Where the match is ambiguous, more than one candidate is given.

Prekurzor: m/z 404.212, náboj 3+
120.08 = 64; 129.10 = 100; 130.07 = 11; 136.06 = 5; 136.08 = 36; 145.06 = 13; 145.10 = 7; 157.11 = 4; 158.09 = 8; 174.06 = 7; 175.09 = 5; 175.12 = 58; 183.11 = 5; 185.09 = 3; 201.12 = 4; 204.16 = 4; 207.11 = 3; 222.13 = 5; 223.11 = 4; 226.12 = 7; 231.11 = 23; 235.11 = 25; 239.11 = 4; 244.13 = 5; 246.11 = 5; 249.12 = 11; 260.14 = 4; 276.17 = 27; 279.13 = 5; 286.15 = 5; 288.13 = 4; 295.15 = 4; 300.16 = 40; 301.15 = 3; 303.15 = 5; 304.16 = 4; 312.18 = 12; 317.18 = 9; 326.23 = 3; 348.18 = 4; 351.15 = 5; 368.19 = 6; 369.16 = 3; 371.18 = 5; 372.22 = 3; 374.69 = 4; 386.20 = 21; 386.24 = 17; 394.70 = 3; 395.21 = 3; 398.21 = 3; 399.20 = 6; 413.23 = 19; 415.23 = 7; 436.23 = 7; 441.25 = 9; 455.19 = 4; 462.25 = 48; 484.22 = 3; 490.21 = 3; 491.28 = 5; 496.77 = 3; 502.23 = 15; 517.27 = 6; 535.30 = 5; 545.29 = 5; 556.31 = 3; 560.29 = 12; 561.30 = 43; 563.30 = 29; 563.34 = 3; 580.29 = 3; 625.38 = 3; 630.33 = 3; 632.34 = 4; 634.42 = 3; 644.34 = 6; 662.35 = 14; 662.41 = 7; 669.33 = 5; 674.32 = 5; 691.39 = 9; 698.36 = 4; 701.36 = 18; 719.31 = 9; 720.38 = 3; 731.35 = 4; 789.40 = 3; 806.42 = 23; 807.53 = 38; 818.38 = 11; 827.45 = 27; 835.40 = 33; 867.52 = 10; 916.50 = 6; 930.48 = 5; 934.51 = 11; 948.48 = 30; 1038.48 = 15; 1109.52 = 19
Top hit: EFKDKTWTR
Reliability: 99%
PTMs: none
Molecular formula: C55H83N15O16
Calculated mass: 1209.6142 Da
Share of listed intensity explained: 28%
Source protein: Leucine-zipper-like transcriptional regulator 1 (LZTR1, Q8N653)
Protein positions: 259-267
Observed mass: 1209.614 Da
Fragment ions: F immonium = 120.08; y_1 = 175.12; y_3 = 462.25; y_4 = 563.30; y_2 = 276.17; y_6 = 806.42; b_4-H2O = 502.23; y_7 = 934.51; a_2 = 249.12; y_5 = 691.39; y_1-NH3 = 158.09; int. KTWT = 517.27; y_7-H2O = 916.50; y_4-H2O = 545.29; y_1-H2O = 157.11; y_3-NH3 2+ = 223.11; prec-H2O 3+ = 398.21; int. KDK = 372.22; b_5-H2O = 630.33; y_6-NH3 = 789.40

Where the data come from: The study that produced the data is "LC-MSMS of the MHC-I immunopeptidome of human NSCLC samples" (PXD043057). The biological source of the sample is Homo sapiens. Sample preparation did not include digestion with a protease. Mass spectrometer: orbitrap.